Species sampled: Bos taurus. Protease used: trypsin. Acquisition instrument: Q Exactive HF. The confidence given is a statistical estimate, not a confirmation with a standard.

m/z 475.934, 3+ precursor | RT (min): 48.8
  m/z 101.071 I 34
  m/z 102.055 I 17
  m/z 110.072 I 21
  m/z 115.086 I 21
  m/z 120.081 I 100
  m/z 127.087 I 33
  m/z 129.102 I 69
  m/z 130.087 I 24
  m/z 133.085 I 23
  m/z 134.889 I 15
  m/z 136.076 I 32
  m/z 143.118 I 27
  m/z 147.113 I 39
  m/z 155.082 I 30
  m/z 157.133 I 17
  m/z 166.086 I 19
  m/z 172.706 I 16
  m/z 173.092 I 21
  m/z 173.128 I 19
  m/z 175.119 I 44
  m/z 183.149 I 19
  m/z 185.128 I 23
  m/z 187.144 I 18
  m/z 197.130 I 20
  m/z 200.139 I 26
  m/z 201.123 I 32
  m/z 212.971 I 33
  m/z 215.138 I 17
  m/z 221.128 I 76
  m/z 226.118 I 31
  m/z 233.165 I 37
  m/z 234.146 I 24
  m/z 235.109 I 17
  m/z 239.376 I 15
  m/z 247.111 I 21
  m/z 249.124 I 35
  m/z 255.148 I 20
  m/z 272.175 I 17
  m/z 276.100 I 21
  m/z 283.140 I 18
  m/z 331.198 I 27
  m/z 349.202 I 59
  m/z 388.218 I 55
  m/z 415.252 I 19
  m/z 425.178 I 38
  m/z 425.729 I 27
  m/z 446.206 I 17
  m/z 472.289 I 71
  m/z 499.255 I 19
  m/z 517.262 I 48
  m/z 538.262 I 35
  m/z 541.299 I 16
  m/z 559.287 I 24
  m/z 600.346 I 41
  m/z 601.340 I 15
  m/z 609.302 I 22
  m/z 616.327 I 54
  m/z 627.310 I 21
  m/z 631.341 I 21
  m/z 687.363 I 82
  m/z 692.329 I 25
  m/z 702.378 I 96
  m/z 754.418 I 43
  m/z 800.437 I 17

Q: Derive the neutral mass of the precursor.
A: Taking the proton mass 1.00728 off the m/z and then multiplying by 3 gives 1424.780 Da.

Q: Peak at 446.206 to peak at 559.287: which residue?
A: The residue matching the gap of 113.081 is leucine or isoleucine (L/I), residue mass 113.084.

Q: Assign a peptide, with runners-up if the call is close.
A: VM[+15.9949]QALLGPQSLPR - very strong

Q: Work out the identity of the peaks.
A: 101.071 (imm. Q) | 175.119 (y(1)) | 247.111 (b(2)) | 255.148 (y(2)-NH3) | 272.175 (y(2)) | 349.202 (y(6) 2+) | 446.206 (b(4)) | 472.289 (y(4)) | 559.287 (b(5)) | 600.346 (y(5)) | 754.418 (y(7))

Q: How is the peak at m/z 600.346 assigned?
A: Peak at m/z 600.346, assigned y(5): the last 5 residues (QSLPR), charge 1+.

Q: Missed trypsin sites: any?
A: None were missed.

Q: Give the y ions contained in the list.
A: y1, y2, y4, y5, y6 and y7.

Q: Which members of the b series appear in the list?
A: b2, b4 and b5.